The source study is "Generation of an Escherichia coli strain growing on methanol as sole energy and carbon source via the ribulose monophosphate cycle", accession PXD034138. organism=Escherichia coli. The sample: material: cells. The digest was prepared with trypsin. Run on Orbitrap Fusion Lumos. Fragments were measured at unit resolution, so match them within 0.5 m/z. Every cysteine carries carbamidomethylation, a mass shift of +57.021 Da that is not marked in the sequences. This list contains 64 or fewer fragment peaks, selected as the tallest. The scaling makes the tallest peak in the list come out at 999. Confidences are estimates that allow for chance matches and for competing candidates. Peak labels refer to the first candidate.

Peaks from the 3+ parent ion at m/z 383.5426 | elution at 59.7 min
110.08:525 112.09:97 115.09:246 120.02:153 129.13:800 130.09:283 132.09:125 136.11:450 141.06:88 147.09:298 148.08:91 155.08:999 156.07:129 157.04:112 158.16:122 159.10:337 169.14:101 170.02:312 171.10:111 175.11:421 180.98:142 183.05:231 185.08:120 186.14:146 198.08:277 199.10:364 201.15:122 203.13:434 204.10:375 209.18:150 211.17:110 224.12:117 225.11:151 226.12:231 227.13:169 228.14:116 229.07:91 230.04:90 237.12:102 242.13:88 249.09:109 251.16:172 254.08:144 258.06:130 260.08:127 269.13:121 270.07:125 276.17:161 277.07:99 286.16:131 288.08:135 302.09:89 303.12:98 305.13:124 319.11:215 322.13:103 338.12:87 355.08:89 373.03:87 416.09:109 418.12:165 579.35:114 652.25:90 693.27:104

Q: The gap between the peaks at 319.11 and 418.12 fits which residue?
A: The match is valine (V): gap 99.01, residue mass 99.07.

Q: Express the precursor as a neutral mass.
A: 1147.606 Da [(m/z − 1.00728) × 3].

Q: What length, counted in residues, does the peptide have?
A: It contains 10 residues.

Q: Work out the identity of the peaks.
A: 147.09 is y1 | 319.11 is y3 | 418.12 is y4 | 693.27 is y6 | 129.13 is y1-18 | 203.13 is a2 | 302.09 is b5(2+) or y3-17 | 120.02 is F immonium

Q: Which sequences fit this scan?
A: VMPQFKVDGK
Estimated confidence: firm

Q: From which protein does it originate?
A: LPS-assembly protein LptD (lptD, Q8XA13), residues 481 to 490.

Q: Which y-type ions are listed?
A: y1, y3, y4 and y6.

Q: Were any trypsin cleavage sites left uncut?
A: 1 in total, after K6.